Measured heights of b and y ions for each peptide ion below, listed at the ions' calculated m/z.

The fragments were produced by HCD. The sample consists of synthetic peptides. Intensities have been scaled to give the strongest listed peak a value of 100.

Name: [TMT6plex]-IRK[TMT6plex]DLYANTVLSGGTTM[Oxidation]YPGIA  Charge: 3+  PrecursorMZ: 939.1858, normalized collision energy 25
1307.209 = 4 b20++
1230.172 = 95 b18++
1148.640 = 43 b17++
1075.123 = 11 b16++
1070.482 = 2 y11
1024.599 = 10 b15++
974.075 = 5 b14++
971.640 = 1 b4
945.564 = 3 b13++
917.054 = 8 b12++
873.538 = 16 b11++
816.995 = 7 b10++
767.461 = 3 b9++
716.937 = 1 b8++
667.312 = 2 y6
542.866 = 1 b5++
520.277 = 14 y5
486.324 = 5 b4++
357.213 = 100 y4
260.160 = 2 y3
203.139 = 6 y2

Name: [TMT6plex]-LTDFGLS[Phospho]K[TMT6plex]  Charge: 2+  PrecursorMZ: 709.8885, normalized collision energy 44
876.503 = 5 b6
763.419 = 18 b5
706.397 = 15 b4
559.329 = 100 b3
444.302 = 15 b2
376.276 = 60 y1
343.254 = 58 b1

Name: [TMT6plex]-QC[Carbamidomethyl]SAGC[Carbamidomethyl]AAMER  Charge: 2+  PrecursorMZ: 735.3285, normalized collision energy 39
1112.428 = 18 y10
1035.455 = 15 b8
964.418 = 17 b7
952.398 = 12 y9
893.381 = 22 b6
865.365 = 19 y8
794.328 = 7 y7
733.350 = 15 b5
676.329 = 12 b4
605.291 = 12 b3
577.276 = 8 y5
518.259 = 10 b2
506.239 = 6 y4
435.202 = 4 y3
358.229 = 19 b1
304.162 = 8 y2
175.119 = 100 y1

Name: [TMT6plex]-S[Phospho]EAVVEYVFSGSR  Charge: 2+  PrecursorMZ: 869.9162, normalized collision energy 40
1342.664 = 20 y12
1213.621 = 41 y11
1142.584 = 40 y10
1043.516 = 57 y9
944.447 = 40 y8
924.428 = 30 b6
815.405 = 63 y7
795.385 = 15 b5
696.317 = 29 b4
652.341 = 18 y6
597.248 = 17 b3
553.273 = 32 y5
406.204 = 22 y4
397.169 = 39 b1
262.151 = 14 y2
175.119 = 100 y1

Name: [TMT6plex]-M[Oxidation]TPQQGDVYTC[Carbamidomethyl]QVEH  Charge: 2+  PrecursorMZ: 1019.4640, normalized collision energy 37
1560.675 = 3 y13
1366.651 = 2 b10
1265.603 = 5 b9
1207.505 = 2 y10
1150.483 = 1 y9
1102.540 = 13 b8
1035.456 = 3 y8
1003.472 = 23 b7
936.388 = 4 y7
888.445 = 3 b6
831.423 = 8 b5
773.325 = 7 y6
703.365 = 11 b4
672.277 = 7 y5
512.246 = 3 y4
478.253 = 23 b2
384.188 = 14 y3
377.206 = 17 b1
285.119 = 28 y2
156.077 = 100 y1

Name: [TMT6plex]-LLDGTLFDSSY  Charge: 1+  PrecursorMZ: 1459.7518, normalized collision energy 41
1104.614 = 3 b8
989.587 = 2 b7
842.518 = 5 b6
729.434 = 28 b5
628.387 = 45 b4
571.365 = 100 b3
456.338 = 34 b2
343.254 = 98 b1
269.113 = 2 y2
182.081 = 2 y1

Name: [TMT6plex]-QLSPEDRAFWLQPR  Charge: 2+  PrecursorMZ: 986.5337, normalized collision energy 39
1572.837 = 6 b11
1459.753 = 3 b10
1188.627 = 4 y9
1073.600 = 29 y8
917.499 = 35 y7
899.467 = 55 b6
850.952 = 32 b12++
846.462 = 10 y6
807.923 = 6 y13++
786.922 = 11 b11++
784.440 = 14 b5
751.381 = 6 y12++
730.380 = 20 b10++
707.865 = 15 y11++
699.394 = 10 y5
637.341 = 6 b9++
594.817 = 9 y9++
558.345 = 60 b3
537.304 = 29 y8++
513.314 = 9 y4
471.313 = 54 b2
400.230 = 11 y3
358.229 = 100 b1
272.172 = 43 y2
175.119 = 24 y1

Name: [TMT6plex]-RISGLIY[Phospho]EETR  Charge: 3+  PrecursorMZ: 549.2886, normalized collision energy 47
1147.503 = 3 y9
890.366 = 13 y6
869.577 = 9 b6
777.281 = 34 y5
756.493 = 34 b5
643.409 = 20 b4
621.328 = 7 b8++
586.387 = 5 b3
556.807 = 15 b7++
534.252 = 26 y4
499.355 = 2 b2
435.292 = 47 b6++
405.209 = 23 y3
386.271 = 13 b1
378.750 = 41 b5++
322.208 = 37 b4++
293.697 = 11 b3++
276.167 = 100 y2
193.639 = 28 b1++
175.119 = 76 y1